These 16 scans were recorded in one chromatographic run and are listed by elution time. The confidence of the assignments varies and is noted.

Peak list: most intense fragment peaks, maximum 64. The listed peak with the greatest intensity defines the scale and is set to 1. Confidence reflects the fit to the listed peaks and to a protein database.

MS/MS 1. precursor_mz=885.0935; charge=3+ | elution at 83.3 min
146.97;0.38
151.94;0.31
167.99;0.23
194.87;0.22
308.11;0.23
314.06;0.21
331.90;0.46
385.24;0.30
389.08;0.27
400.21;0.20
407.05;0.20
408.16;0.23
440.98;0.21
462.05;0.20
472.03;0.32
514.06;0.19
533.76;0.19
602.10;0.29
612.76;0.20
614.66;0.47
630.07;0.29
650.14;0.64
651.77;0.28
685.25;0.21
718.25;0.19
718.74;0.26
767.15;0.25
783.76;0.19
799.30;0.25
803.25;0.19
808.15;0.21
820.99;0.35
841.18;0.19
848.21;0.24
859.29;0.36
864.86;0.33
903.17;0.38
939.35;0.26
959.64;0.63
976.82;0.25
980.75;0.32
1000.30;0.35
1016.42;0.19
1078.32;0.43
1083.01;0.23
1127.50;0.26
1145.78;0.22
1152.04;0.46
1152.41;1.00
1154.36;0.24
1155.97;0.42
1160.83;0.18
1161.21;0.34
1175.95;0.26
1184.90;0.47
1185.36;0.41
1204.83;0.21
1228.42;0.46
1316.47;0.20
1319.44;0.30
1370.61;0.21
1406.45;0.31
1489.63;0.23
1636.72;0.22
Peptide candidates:
1) TTEGTPEKGAM[Oxidation]AFSPDGSHAYAALVK via the M+1 peak (favoured, 65%)
Observed mass: 2652.259 Da (M+1 peak)
Ion assignments: 146.97 is y1, 314.06 is b3-H2O, 331.90 is b3, 389.08 is b4, 462.05 is a5, 472.03 is b5-H2O, 614.66 is y12²⁺, 718.25 is y7-NH3 or b21³⁺, 767.15 is y15²⁺, 803.25 is b24³⁺, 841.18 is y16²⁺, 959.64 is b19²⁺ or y9, 1016.42 is y10, 1161.21 is y23²⁺, 1228.42 is y12, 1636.72 is b16

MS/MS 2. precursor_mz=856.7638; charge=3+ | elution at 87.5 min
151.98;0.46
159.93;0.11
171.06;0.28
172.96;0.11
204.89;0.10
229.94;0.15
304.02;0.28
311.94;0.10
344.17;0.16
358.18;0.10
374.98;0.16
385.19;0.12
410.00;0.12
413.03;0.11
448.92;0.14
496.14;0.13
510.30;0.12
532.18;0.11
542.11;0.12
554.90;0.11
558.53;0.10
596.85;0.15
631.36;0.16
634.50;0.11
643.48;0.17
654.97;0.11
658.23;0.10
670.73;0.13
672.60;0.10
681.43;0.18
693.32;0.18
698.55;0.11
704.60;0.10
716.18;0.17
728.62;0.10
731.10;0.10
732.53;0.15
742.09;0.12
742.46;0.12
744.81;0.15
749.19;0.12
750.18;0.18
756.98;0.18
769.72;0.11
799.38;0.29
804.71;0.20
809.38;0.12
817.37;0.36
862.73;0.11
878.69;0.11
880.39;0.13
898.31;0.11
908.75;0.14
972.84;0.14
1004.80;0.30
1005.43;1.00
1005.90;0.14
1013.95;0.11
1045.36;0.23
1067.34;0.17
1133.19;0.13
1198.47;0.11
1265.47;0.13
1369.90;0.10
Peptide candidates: no confident match
Observed mass: 2567.270 Da

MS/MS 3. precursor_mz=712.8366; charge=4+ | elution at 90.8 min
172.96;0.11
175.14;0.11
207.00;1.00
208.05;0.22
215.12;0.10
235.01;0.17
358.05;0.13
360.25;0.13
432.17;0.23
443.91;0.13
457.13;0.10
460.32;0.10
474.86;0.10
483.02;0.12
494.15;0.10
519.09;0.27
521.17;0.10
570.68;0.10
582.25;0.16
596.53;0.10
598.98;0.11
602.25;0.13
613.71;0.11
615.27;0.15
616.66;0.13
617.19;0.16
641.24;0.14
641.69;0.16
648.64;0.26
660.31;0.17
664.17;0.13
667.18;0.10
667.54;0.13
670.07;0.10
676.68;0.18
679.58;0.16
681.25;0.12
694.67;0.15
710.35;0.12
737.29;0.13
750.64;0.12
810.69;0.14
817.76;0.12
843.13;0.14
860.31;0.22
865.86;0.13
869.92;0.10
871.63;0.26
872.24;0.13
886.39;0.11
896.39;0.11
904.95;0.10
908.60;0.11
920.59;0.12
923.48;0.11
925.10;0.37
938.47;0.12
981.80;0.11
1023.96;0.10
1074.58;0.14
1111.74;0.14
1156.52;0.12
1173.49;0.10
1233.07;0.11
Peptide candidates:
1) AYSTDSNM[Oxidation]LGATHEAKDLEHLDSGIR via the M+1 peak (secure, 99%)
Mods: oxidation on M8
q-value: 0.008
Observed mass: 2847.317 Da (M+1 peak)
Ion assignments: 175.14 is y1, 207.00 is a2, 235.01 is b2, 432.17 is y4, 617.19 is y17³⁺, 660.31 is y6, 810.69 is y14²⁺, 886.39 is b8, 904.95 is b17²⁺, 925.10 is y17²⁺, 981.80 is y18²⁺

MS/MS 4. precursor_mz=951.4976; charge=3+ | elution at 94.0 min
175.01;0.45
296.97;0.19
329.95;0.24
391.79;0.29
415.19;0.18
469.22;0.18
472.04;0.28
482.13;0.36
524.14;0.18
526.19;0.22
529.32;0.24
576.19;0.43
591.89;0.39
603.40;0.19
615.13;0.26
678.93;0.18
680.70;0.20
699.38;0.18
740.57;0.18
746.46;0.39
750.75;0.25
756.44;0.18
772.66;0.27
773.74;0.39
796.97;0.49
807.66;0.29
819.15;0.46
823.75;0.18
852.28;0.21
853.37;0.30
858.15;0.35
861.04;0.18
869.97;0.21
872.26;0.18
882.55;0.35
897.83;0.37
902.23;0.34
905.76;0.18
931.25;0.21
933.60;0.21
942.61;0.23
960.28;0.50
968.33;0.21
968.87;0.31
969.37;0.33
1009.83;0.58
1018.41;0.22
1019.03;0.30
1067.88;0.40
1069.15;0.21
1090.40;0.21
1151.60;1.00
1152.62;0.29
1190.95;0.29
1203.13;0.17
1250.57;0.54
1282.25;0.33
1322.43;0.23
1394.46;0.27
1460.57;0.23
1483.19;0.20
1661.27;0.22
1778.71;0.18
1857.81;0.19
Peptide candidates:
1) GAQGASVM[Oxidation]VVGTDGNVAAVPVKAPQAIGDR via the M+1 peak (probable, 90%)
Mods: oxidation on M8
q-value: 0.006
Observed mass: 2851.471 Da (M+1 peak)
Ion assignments: 175.01 is y1, 296.97 is b4-NH3, 329.95 is y3-NH3 or y6²⁺, 472.04 is b6, 576.19 is y11²⁺, 680.70 is b15²⁺, 746.46 is y15²⁺, 756.44 is y7, 968.87 is y20²⁺, 1018.41 is y21²⁺, 1067.88 is y22²⁺, 1151.60 is y11, 1152.62 is y11 iso1, 1190.95 is y24²⁺, 1250.57 is y12

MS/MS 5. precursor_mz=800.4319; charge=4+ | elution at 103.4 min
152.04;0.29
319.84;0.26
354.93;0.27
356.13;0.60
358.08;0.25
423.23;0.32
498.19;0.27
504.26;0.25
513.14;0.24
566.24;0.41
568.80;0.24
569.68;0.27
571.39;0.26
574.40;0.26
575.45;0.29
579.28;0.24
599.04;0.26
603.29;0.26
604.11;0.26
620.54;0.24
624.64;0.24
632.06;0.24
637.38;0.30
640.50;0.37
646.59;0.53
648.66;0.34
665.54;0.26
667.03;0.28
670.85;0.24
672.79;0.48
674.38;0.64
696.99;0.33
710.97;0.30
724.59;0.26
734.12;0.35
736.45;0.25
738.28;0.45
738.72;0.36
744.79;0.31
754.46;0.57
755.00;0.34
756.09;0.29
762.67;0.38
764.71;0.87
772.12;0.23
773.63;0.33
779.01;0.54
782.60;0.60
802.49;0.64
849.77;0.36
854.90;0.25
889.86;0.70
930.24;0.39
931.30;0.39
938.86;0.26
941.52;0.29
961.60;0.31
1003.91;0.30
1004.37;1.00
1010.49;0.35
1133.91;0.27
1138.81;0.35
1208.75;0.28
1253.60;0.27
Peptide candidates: no peptide assigned
Observed mass: 3197.698 Da

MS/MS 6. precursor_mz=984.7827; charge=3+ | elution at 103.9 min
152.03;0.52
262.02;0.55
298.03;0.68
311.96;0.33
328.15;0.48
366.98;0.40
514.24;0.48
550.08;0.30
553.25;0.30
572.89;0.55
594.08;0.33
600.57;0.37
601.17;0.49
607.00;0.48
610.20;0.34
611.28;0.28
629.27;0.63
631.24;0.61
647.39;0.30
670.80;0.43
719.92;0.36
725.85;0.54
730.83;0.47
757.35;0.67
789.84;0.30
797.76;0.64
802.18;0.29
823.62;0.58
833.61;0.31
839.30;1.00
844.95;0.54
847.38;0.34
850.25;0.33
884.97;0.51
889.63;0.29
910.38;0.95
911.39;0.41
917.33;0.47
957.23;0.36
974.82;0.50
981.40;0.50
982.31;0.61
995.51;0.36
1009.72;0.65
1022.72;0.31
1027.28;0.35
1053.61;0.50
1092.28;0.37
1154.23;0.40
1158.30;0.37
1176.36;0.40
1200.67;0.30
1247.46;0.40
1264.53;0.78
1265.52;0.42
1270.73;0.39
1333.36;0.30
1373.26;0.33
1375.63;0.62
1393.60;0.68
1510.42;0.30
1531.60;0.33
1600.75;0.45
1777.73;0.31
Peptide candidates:
1) QAQGGADFAQLAQANSEGPEAAQGGAM[Oxidation]GFR via the M+1 peak (probable, 85%)
Mods: oxidation on M27
Observed mass: 2951.326 Da (M+1 peak)
Ion assignments: 328.15 is b3, 610.20 is b7-H2O, 789.84 is y16-NH3²⁺, 797.76 is y16²⁺, 833.61 is y17²⁺, 839.30 is y8, 910.38 is y9, 911.39 is y9 iso1, 981.40 is y10, 1053.61 is y21²⁺, 1264.53 is y13, 1265.52 is y13 iso1, 1393.60 is y14

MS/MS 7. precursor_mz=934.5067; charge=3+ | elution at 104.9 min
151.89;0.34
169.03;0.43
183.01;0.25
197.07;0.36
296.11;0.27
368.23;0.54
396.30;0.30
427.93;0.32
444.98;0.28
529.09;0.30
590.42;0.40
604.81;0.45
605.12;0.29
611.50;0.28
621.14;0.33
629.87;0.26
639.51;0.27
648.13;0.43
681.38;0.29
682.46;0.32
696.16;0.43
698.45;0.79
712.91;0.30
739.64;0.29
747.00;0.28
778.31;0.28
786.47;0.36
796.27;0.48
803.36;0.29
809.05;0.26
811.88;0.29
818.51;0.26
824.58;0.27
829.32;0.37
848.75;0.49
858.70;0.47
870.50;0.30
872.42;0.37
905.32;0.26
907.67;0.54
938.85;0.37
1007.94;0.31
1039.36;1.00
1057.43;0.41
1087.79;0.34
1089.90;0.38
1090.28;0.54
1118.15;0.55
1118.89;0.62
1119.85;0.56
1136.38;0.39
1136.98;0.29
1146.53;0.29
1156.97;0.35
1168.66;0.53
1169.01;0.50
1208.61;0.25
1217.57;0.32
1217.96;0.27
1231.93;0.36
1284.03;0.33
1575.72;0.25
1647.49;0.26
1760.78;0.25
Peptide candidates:
1) AVPVVVGTPTAISTAAAPM[Oxidation]SLPASTYRR via the M+1 peak (probable, 85%)
Mods: oxidation on M19
Observed mass: 2800.498 Da (M+1 peak)
Ion assignments: 682.46 is y5, 848.75 is y16²⁺, 905.32 is y17²⁺, 1039.36 is y20²⁺, 1090.28 is y21²⁺, 1118.89 is y22²⁺, 1208.61 is y24-H2O²⁺, 1217.57 is y24²⁺

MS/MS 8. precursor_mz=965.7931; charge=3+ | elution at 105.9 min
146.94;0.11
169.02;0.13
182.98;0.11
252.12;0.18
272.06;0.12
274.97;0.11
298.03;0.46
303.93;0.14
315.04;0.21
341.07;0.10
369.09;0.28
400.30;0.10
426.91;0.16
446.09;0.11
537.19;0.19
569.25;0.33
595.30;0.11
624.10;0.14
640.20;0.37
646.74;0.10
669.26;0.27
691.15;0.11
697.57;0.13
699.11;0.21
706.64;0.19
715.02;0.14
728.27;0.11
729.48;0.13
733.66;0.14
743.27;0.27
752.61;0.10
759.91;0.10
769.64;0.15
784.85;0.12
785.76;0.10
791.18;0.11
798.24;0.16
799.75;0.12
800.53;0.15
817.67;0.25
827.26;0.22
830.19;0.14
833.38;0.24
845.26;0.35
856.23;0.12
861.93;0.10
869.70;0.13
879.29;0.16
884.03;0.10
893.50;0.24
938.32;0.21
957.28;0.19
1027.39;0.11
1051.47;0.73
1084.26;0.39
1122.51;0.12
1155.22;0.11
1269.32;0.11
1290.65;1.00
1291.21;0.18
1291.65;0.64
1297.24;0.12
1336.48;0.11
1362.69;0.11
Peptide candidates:
1) AALTEEGGSISPINAGEAAAPAAPAEGSEQQ via the M+1 peak (uncertain, 60%)
Observed mass: 2894.357 Da (M+1 peak)
Ion assignments: 146.94 is y1, 274.97 is y2, 697.57 is b15-H2O²⁺, 706.64 is b15²⁺, 729.48 is b8, 799.75 is b17²⁺, 827.26 is y8-H2O, 845.26 is y8, 1084.26 is y11

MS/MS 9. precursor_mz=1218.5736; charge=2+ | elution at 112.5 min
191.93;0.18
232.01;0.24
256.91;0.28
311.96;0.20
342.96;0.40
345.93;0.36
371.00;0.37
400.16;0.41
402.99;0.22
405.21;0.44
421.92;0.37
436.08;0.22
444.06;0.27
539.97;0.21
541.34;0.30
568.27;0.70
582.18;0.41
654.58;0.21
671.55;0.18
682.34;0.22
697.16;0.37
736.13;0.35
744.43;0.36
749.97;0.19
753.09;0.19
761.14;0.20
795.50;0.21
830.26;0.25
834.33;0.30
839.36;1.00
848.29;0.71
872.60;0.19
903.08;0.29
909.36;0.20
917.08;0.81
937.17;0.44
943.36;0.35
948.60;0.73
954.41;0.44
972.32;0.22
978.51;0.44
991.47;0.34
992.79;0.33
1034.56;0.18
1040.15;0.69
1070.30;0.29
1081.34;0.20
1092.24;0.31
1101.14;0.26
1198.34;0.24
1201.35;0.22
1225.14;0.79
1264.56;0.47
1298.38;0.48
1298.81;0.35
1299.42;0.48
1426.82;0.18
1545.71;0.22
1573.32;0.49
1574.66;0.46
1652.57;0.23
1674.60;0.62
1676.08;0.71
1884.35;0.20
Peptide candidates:
1) M[Oxidation]EQQDITFQPEEPADSLTLAR via the M+1 peak (favoured, 80%)
Observed mass: 2435.133 Da (M+1 peak)
Ion assignments: 761.14 is b6, 943.36 is y9, 1201.35 is y11, 1298.38 is y12, 1573.32 is y14, 1674.60 is y15

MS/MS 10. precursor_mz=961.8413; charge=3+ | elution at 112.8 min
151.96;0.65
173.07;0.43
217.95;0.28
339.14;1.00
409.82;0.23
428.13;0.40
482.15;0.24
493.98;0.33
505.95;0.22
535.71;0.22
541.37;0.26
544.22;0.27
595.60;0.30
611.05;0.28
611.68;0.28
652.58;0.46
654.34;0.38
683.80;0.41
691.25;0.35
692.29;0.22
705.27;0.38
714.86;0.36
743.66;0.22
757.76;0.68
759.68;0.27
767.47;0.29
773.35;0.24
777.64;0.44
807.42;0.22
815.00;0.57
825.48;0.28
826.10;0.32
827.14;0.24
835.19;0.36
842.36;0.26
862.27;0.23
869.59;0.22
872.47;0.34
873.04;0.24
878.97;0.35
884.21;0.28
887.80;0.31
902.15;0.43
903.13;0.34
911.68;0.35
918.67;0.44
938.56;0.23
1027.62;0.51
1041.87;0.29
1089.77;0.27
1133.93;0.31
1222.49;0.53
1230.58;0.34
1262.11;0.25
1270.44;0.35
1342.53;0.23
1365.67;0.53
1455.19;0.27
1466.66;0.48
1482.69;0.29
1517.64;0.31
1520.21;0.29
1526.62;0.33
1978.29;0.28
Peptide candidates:
1) VVPNTRDASM[Oxidation]TDLTPAAVTGTLNIPVGR via the M+1 peak (probable, 90%)
Mods: oxidation on M10
Observed mass: 2882.502 Da (M+1 peak)
Ion assignments: 428.13 is y4, 541.37 is y5, 544.22 is b10²⁺, 652.58 is b12²⁺, 683.80 is y14²⁺, 759.68 is b14²⁺, 825.48 is a8 or y24³⁺, 869.59 is y8, 878.97 is b17²⁺, 1027.62 is y10, 1041.87 is y21-H2O²⁺, 1342.53 is y26²⁺, 1365.67 is y14, 1466.66 is y15, 1517.64 is b14

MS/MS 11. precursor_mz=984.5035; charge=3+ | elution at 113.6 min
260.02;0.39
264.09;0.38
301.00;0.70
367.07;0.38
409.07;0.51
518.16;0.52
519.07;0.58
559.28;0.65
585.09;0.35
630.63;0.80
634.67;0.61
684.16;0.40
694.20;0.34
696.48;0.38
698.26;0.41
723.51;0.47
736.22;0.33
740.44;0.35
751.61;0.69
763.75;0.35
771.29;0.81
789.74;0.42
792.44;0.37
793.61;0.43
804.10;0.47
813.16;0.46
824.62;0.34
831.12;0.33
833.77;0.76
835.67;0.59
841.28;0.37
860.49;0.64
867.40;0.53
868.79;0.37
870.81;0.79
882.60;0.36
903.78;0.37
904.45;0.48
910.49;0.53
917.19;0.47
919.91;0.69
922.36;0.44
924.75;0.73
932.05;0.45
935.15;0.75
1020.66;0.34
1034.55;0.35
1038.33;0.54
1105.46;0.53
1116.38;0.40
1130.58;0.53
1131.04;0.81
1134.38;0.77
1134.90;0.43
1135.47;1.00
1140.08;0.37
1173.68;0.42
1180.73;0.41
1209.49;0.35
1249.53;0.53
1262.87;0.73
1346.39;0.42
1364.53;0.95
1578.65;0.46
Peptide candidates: unidentified
Observed mass: 2950.489 Da

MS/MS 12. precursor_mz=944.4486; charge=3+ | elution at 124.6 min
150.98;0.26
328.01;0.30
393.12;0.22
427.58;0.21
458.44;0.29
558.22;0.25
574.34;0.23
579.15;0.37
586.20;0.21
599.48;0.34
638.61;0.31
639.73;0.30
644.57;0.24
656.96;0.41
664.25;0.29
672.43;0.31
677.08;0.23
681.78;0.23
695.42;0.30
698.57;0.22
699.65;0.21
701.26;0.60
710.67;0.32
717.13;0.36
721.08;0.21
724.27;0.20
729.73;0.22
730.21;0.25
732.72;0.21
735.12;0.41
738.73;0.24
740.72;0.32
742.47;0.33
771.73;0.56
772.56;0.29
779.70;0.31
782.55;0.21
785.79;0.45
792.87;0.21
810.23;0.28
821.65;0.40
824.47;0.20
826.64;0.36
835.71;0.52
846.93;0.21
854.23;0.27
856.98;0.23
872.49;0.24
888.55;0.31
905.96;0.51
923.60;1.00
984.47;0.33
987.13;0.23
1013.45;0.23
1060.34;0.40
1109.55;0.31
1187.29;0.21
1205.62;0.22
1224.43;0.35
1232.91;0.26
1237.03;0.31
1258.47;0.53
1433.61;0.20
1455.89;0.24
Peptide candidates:
1) DTDRDNFM[Oxidation]SGDQAVDYGLIDKVLAR via the M+1 peak (favoured, 75%)
Observed mass: 2830.324 Da (M+1 peak)
Ion assignments: 458.44 is y4, 574.34 is y10²⁺, 586.20 is y5, 681.78 is y12²⁺, 701.26 is y6, 717.13 is b6 or y13²⁺, 735.12 is b13²⁺, 905.96 is y24³⁺, 923.60 is b16²⁺, 984.47 is y9, 1187.29 is b21²⁺, 1237.03 is b22²⁺

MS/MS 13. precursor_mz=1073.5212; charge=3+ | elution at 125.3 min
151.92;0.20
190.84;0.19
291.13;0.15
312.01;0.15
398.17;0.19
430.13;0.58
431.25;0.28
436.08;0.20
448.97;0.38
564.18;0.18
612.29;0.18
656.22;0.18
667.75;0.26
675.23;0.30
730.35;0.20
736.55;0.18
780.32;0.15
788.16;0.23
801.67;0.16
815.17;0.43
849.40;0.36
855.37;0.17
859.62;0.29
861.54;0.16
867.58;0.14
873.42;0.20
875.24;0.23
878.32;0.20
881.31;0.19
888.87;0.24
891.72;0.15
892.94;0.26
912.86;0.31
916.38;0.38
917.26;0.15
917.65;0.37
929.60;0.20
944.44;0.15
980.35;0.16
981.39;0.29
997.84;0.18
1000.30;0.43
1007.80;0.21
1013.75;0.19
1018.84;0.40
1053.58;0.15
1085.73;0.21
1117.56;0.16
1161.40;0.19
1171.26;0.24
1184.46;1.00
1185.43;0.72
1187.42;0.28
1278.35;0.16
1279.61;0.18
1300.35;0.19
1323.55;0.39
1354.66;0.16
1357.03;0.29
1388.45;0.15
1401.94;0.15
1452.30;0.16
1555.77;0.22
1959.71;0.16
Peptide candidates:
1) WFDEAVTAKLPEPNAM[Oxidation]TLATVDADGQPSAR via the M+1 peak (probable, 90%)
Mods: oxidation on M16
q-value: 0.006
Observed mass: 3217.542 Da (M+1 peak)
Ion assignments: 430.13 is y4, 448.97 is b3, 730.35 is y7, 849.40 is b7, 867.58 is y17²⁺, 916.38 is y9, 917.26 is y9 iso1, 980.35 is y19²⁺, 1085.73 is y21²⁺, 1161.40 is b10, 1187.42 is y12, 1300.35 is y13, 1959.71 is y19

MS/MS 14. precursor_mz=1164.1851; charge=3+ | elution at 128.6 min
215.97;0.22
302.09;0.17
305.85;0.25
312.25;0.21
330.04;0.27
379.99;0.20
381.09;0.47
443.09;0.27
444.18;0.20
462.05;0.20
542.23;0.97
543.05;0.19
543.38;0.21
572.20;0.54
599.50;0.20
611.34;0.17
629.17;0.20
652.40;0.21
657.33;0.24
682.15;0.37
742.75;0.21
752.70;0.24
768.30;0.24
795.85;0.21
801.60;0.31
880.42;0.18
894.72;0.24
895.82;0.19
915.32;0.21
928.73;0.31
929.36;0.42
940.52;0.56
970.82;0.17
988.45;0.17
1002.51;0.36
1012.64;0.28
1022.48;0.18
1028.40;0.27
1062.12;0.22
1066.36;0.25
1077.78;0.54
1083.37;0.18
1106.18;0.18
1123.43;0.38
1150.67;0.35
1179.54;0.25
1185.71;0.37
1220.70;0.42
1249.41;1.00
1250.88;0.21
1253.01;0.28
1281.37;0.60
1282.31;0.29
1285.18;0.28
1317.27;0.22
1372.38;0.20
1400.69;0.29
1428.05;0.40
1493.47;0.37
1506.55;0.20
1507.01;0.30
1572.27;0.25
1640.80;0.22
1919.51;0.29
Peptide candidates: no confident match
Observed mass: 3489.533 Da

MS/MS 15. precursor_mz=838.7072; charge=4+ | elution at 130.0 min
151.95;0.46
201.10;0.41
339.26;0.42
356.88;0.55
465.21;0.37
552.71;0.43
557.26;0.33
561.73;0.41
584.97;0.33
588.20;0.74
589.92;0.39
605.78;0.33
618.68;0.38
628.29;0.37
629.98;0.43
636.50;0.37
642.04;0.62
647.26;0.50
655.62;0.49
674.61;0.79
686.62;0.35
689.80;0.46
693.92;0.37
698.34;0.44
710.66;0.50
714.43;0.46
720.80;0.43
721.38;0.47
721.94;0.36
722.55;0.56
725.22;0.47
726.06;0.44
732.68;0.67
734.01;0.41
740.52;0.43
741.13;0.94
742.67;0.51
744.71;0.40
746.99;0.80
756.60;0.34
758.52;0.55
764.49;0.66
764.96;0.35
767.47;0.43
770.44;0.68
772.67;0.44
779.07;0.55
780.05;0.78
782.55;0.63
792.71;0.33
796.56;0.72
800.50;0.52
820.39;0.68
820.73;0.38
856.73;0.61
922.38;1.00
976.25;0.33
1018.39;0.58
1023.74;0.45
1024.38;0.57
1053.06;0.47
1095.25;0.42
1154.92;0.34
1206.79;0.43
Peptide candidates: unknown
Observed mass: 3350.800 Da

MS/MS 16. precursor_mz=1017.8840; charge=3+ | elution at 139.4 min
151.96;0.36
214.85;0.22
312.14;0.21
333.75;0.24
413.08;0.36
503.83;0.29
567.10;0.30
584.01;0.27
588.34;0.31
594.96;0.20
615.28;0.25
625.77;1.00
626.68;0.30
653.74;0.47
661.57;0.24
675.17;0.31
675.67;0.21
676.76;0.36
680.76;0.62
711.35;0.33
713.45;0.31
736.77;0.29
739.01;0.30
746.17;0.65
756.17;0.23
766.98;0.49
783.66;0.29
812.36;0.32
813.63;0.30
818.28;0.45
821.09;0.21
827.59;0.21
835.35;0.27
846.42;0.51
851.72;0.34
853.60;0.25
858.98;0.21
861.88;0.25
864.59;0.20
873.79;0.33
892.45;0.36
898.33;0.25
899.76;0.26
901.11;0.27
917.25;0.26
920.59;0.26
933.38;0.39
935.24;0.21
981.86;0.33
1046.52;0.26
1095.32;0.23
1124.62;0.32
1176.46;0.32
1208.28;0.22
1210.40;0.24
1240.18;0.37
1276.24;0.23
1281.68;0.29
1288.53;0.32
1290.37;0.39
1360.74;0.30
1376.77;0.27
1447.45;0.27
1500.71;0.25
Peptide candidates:
1) VAELIAKQNPADVAALSALEIDGVSVEATR via the M+1 peak (probable, 90%)
Mods: none
Observed mass: 3050.630 Da (M+1 peak)
Ion assignments: 413.08 is b4, 588.34 is y11²⁺, 625.77 is b12²⁺, 675.17 is b13²⁺, 746.17 is b15²⁺, 818.28 is y8, 835.35 is b8-H2O, 846.42 is b17²⁺, 851.72 is y17²⁺, 853.60 is b8, 901.11 is y18²⁺, 933.38 is y9, 1046.52 is y10, 1288.53 is y12

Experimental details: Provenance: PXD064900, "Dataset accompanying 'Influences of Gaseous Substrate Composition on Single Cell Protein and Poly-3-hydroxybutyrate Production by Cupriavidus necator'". The origin of the sample is Cupriavidus necator H16. Cupriavidus necator was grown in bioreactors on different H2:CO2 gas ratios (1:1, 3:1, 8:1) to study single cell protein and PHB production. Cell pellets were sampled on days 0, 1 and 7 for label-free proteomics to compare protein expression across gas ratios and time. Cell lysis and trypsin digestion by pressure cycling; nanoLC 240 min on Ultimate 3000 with Orbitrap Fusion Lumos, data-dependent OT-IT acquisition; label-free quantification in Proteome Discoverer. The sample: strain: H16 (ATCC 17699); material: cell pellet; medium: defined minimal medium DSM 55 modified. The proteins underwent trypsin digestion. Mass spectrometer used: Orbitrap Fusion Lumos. The fragment scans are low resolution (about ±0.5 m/z).